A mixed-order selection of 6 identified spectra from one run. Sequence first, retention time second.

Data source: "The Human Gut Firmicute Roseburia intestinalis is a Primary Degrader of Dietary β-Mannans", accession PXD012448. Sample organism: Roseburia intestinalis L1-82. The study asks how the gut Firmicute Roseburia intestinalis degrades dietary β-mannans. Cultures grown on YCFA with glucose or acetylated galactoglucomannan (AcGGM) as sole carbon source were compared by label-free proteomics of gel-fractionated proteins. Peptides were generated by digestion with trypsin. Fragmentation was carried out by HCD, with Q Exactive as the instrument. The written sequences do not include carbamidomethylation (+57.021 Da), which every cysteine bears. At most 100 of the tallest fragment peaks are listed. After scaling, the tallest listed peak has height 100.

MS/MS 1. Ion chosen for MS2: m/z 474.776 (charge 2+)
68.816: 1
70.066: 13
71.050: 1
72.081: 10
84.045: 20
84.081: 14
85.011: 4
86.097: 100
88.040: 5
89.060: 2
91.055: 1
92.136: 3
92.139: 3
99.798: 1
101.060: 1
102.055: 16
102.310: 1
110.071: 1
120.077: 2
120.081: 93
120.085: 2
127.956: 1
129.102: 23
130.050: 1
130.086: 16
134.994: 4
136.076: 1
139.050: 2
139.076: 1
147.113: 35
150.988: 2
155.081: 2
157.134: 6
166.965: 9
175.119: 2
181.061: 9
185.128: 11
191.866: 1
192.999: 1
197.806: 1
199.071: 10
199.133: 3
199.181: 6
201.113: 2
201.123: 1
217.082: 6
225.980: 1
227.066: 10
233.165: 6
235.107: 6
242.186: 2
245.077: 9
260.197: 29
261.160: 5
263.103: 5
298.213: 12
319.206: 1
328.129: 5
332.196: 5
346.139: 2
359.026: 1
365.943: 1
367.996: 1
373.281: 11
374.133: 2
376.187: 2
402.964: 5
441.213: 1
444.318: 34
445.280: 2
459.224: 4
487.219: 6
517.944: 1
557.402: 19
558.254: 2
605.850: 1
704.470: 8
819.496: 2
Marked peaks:
84.045  Imm-E-18
84.081  Imm-K-17
86.097  Imm-L/I
88.040  Imm-D
102.055  a1
120.081  Imm-F
129.102  y1-18
130.086  y1-17
147.113  y1
157.134  internal LA-28
185.128  internal LA
217.082  a2
227.066  b2-18
233.165  internal FL-28
235.107  internal DF-28
242.186  y2-18
245.077  b2
260.197  y2
261.160  internal FL
263.103  internal DF
298.213  internal LAL
332.196  internal FLA
373.281  y3
374.133  b3-18
376.187  internal DFL
444.318  y4
445.280  internal FLAL
487.219  b4-18
557.402  y5
558.254  b5-18
704.470  y6
819.496  y7
Best candidate: EDFLALLK
Confidence: 99%
Recorded at 49.0 min

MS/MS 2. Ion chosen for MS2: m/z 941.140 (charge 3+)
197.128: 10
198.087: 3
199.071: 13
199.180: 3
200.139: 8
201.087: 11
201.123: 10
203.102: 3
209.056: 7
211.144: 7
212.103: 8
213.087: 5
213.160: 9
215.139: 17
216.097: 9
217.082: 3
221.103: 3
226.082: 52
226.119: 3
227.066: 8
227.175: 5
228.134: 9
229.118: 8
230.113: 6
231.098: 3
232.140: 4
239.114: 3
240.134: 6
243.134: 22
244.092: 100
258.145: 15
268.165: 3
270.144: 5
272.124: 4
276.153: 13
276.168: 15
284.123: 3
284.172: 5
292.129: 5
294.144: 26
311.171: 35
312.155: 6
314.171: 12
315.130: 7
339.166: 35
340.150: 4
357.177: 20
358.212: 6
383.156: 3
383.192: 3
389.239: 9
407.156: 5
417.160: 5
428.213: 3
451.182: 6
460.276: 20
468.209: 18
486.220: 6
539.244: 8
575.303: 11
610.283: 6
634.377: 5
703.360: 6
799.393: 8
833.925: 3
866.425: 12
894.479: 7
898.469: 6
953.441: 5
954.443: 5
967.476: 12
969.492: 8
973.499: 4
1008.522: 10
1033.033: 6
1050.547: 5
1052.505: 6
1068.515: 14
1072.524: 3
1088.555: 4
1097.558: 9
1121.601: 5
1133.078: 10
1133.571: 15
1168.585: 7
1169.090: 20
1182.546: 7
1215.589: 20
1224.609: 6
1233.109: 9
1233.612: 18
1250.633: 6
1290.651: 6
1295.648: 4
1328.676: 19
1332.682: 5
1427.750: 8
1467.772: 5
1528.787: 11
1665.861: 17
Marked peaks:
200.139  internal NI-28
201.087  internal EA
201.123  internal TV
203.102  internal TT
212.103  internal TQ-18
213.087  internal ET-18
213.160  internal VL
215.139  internal IE-28
216.097  a2
221.103  internal HT-18
226.082  b2-18
227.066  b2-17
228.134  internal NI
230.113  internal TQ
231.098  internal ET
239.114  internal HT
243.134  internal IE
244.092  b2
258.145  y2-18
272.124  internal EAA
276.153  y2
292.129  internal YQ
314.171  internal IEA
315.130  internal QDA
339.166  b3-18
340.150  b3-17
357.177  b3
389.239  y3
407.156  internal YQD
428.213  internal NIEA
460.276  y4
468.209  b4-18
486.220  b4
539.244  b5-18
575.303  y5
610.283  b6-18
703.360  y6
866.425  y7
967.476  y8
969.492  b18-18^2+
973.499  y17-18^2+
1033.033  y18^2+
1068.515  y9
1088.555  y19-18^2+
1097.558  y19^2+
1133.078  y20^2+
1133.571  y20^2+ iso1
1168.585  y21^2+
1215.589  y10
1224.609  y22-17^2+
1233.109  y22^2+
1233.612  y22^2+ iso1
1328.676  y11
1427.750  y12
1528.787  y13
1665.861  y14
Best candidate: ENIEAAETQGIHTVLFTTYQDALEK
Confidence: 99%
Recorded at 48.1 min

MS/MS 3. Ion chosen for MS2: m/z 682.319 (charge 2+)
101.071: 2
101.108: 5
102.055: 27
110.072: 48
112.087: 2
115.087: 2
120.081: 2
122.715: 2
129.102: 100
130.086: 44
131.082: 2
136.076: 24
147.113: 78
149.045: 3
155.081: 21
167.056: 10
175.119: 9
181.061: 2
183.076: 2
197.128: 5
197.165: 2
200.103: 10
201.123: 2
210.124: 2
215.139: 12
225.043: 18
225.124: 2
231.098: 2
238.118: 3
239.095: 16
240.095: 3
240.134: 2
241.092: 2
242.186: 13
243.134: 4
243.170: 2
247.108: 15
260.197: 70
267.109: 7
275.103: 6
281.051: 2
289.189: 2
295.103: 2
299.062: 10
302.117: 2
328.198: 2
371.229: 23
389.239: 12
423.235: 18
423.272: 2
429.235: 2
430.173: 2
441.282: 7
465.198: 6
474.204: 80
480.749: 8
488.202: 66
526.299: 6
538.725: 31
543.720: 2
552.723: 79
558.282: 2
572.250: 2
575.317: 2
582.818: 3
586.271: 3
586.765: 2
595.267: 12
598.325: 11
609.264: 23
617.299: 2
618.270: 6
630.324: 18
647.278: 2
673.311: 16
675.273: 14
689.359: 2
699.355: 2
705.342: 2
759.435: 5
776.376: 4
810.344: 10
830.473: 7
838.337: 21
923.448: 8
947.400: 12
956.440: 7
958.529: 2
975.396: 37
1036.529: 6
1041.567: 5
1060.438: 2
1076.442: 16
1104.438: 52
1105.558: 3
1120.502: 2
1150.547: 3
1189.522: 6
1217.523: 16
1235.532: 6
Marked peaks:
101.071  Imm-Q
101.108  Imm-K
102.055  Imm-E
110.072  Imm-H
112.087  Imm-R-17
129.102  y1-18
130.086  y1-17
136.076  Imm-Y
147.113  y1
215.139  internal EL-28
225.124  internal EL-18
242.186  y2-18
243.134  internal EL
243.170  y2-17
247.108  a2
260.197  y2
267.109  internal HE
275.103  b2
371.229  y3-18
389.239  y3
423.235  y6^2+
430.173  internal YHE
480.749  y7^2+
488.202  b7^2+
526.299  y4
543.720  b8-18^2+
552.723  b8^2+
586.271  internal RYHE
609.264  b9^2+
647.278  a5
673.311  prec-18^2+
675.273  b5
689.359  y5
810.344  a6
838.337  b6
947.400  a7
975.396  b7
1076.442  a8
1104.438  b8
1189.522  a9
1217.523  b9
Best candidate: (pyro)-QYEDRYHELK
Confidence: 99%
Recorded at 15.5 min

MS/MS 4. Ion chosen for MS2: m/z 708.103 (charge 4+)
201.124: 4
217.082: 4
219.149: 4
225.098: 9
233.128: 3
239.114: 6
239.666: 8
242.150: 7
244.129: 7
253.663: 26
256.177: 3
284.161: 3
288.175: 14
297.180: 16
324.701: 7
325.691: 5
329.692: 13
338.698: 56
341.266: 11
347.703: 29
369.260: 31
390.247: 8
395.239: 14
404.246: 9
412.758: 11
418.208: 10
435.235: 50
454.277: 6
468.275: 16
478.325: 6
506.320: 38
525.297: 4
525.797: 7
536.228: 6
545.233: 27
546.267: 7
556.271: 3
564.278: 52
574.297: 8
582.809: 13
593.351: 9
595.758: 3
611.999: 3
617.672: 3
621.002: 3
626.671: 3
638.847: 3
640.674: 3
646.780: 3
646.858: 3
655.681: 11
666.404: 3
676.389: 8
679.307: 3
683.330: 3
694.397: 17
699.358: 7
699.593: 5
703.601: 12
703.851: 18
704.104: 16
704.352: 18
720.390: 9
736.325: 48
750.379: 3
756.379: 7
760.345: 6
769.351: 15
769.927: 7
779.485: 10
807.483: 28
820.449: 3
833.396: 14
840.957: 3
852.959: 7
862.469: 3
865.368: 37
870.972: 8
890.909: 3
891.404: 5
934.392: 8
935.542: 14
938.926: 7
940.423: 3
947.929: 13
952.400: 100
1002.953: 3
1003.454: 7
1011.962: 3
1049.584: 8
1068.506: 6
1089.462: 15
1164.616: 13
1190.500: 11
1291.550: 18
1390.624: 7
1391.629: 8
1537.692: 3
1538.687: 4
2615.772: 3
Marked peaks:
201.124  internal VT
217.082  internal SE
225.098  internal HS
239.114  internal TH
242.150  internal LQ
244.129  internal DK
253.663  b4^2+
256.177  b2
288.175  b5-18^2+
297.180  b5^2+
338.698  b6-18^2+
341.266  a3
347.703  b6^2+
369.260  b3
395.239  b7-18^2+
404.246  b7^2+
418.208  y3-17
435.235  y3
468.275  b8^2+
478.325  a4
506.320  b4
525.297  b9^2+
536.228  y9-18^2+
545.233  y9^2+
546.267  y4-18
564.278  y4
574.297  b10-17^2+
582.809  b10^2+
593.351  b5
595.758  y10^2+
626.671  b16^3+
646.858  b11^2+
655.681  b17^3+
666.404  a6
676.389  b6-18
679.307  y5
694.397  b6
703.601  prec-18^4+
703.851  prec-17^4+
704.104  prec-17^4+ iso1
704.352  prec-17^4+ iso2
720.390  b12^2+
736.325  y6
760.345  y13-18^2+
769.351  y13^2+
769.927  b13^2+
779.485  a7
807.483  b7
820.449  b14^2+
833.396  y14^2+
865.368  y7
870.972  b15^2+
890.909  y15^2+
891.404  y15^2+ iso1
934.392  y8-18
935.542  b8
938.926  y16-18^2+
947.929  y16^2+
952.400  y8
1002.953  y17-18^2+
1003.454  y17-17^2+
1011.962  y17^2+
1049.584  b9
1068.506  y18^2+
1089.462  y9
1164.616  b10
1190.500  y10
1291.550  y11
1390.624  y12
1391.629  y12 iso1
1537.692  y13
1538.687  y13 iso1
Best candidate: RVIHSTLQNDKFVTTHSEGDEPYR
Confidence: 99%
Recorded at 15.6 min

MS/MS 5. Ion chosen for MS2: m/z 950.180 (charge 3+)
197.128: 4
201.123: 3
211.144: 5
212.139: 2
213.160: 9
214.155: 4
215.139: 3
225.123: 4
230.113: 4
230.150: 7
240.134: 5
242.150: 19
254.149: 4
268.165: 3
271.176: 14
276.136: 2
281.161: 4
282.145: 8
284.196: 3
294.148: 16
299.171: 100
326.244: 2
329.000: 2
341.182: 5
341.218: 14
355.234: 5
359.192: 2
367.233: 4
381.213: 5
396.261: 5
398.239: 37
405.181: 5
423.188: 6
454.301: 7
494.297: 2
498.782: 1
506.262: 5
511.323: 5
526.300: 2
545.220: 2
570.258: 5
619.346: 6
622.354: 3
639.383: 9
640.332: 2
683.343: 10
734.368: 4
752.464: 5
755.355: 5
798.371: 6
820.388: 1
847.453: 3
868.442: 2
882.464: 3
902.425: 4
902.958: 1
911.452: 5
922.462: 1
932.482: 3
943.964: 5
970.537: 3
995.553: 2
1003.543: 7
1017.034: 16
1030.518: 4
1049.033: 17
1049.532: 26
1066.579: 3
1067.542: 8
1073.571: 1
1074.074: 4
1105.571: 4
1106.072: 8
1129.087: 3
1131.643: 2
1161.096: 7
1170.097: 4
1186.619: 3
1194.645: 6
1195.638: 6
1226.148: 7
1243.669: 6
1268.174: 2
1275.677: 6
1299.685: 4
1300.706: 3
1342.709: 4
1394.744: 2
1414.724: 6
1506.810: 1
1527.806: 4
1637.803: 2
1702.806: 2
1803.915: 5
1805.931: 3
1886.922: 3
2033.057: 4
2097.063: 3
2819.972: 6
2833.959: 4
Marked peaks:
211.144  internal LP
213.160  internal IV
214.155  internal LQ-28
230.150  y2-64
242.150  internal LQ
268.165  internal PIG
271.176  a3
276.136  y2-18
281.161  b3-18
282.145  b3-17
284.196  internal AIV
294.148  y2
299.171  b3
326.244  internal IVL
341.218  internal VLQ
355.234  internal LQL
359.192  y3-64
381.213  b4-17
396.261  internal PIGK
398.239  b4
405.181  y3-18
423.188  y3
454.301  internal IVLQ
494.297  b5-17
506.262  y4-64
511.323  b5
570.258  y4
619.346  y5-64
622.354  b6-17
639.383  b6
640.332  internal PIGKED
683.343  y5
734.368  y6-64
752.464  b7
798.371  y6
847.453  y7-64
911.452  y7
943.964  y16^2+
1003.543  y9-64
1017.034  y18-64^2+
1049.033  y18^2+
1049.532  y9-18
1067.542  y9
1073.571  y19-64^2+
1105.571  y19^2+
1106.072  y19^2+ iso1
1131.643  y10-64
1161.096  y20-17^2+
1195.638  y10
1226.148  y21^2+
1275.677  y22^2+
1342.709  y11
1506.810  b14
1637.803  y14-64
1886.922  y16
2033.057  y18-64
2097.063  y18
Best candidate: NAIVLQLPIGKEDDFKGVIDLFEM(ox)K
Confidence: 99%
Recorded at 59.0 min

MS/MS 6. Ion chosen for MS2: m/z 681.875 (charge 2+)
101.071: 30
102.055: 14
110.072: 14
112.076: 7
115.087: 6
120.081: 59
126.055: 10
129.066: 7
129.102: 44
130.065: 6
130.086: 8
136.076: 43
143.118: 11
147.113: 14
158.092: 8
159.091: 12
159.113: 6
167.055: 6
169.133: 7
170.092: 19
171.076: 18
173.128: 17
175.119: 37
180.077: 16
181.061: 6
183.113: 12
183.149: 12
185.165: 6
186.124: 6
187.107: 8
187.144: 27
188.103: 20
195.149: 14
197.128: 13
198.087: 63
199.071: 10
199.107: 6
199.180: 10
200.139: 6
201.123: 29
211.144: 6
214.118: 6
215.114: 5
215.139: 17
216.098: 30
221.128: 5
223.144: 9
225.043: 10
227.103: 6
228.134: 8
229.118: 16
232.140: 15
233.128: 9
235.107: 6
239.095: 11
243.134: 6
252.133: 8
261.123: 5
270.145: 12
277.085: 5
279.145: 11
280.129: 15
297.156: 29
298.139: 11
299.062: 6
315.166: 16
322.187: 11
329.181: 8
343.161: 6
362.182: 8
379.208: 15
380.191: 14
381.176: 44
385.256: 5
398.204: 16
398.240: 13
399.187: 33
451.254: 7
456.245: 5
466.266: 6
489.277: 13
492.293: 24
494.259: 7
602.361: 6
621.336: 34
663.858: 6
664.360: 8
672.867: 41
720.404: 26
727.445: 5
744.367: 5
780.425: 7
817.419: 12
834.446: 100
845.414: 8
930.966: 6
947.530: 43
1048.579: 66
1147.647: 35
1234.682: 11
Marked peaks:
101.071  a1
102.055  Imm-E
120.081  Imm-F
158.092  y1-17
159.113  internal SV-28
173.128  internal VT-28
175.119  y1
183.113  internal VT-18
186.124  internal NV-28
187.107  internal SV
187.144  internal TI-28
188.103  a2
197.128  internal TI-18
198.087  b2-18
199.071  b2-17
200.139  internal IN-28
201.123  internal VT
214.118  internal NV
215.114  y2-17
215.139  internal TI
216.098  b2
228.134  internal IN
229.118  internal VE
232.140  y2
243.134  internal EL
297.156  b3-18
298.139  b3-17
315.166  b3
329.181  internal TIN
343.161  internal NVE
362.182  y3-17
379.208  y3
398.204  b4-18
399.187  b4-17
456.245  internal INVE
492.293  y4
621.336  y5
672.867  prec-18^2+
720.404  y6
817.419  y7-17
834.446  y7
947.530  y8
1048.579  y9
1147.647  y10
1234.682  y11
Best candidate: QSVTINVELFGR
Confidence: 99%
Recorded at 41.3 min